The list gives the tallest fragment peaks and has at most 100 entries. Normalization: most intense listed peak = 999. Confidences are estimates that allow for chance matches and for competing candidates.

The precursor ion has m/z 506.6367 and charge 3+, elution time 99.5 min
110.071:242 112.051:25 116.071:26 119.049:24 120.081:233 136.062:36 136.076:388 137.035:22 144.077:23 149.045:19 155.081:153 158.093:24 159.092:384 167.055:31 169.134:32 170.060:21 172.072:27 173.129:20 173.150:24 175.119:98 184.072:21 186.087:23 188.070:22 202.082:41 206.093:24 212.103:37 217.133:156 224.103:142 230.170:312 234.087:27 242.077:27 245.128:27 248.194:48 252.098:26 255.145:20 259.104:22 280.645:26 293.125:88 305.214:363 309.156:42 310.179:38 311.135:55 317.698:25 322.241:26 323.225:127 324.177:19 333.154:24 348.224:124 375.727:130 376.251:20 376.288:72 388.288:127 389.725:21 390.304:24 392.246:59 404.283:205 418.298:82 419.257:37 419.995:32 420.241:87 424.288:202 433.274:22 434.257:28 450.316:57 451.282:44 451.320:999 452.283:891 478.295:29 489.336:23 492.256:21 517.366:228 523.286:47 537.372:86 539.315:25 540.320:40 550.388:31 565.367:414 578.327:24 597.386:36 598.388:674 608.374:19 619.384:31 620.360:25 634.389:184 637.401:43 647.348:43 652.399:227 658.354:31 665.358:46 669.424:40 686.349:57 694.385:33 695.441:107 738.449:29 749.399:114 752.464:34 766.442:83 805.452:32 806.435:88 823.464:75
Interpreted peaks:
y1+	451.320
b1+	452.283
y2+	598.388
b2+	565.367
whole tag	305.214
F immonium	120.081
b3+	652.399
a1+	424.288
b3-H2O+	634.389
int PF-CO	217.133
int GP	155.081
y3++	348.224
y3+	695.441
b5-NH3+	806.435
a2+	537.372
b4+	766.442
b5+	823.464
int SN	202.082
y4+	752.464
b5-H2O+	805.452
a4+	738.449
int PF	245.128
int NG	172.072
int NG-CO	144.077
int SNG	259.104
int SN-H2O	184.072
Peptide: (+304.21)-FISNGPFK(+304.21), probability 99%
Modifications: a TMTpro tag on the N-terminus and a TMTpro tag on K8
Molecular formula: C60[13C]14H114N12[15N]4O17
Theoretical neutral mass: 1516.8899 Da
Observed mass: 1516.888 Da
Order not fixed by the main ion series: none

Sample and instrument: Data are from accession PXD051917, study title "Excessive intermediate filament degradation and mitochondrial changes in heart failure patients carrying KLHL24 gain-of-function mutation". Biological source: Homo sapiens. The digesting enzyme was trypsin. The mass spectrometer used was Orbitrap Exploris 480, with HCD as the fragmentation method.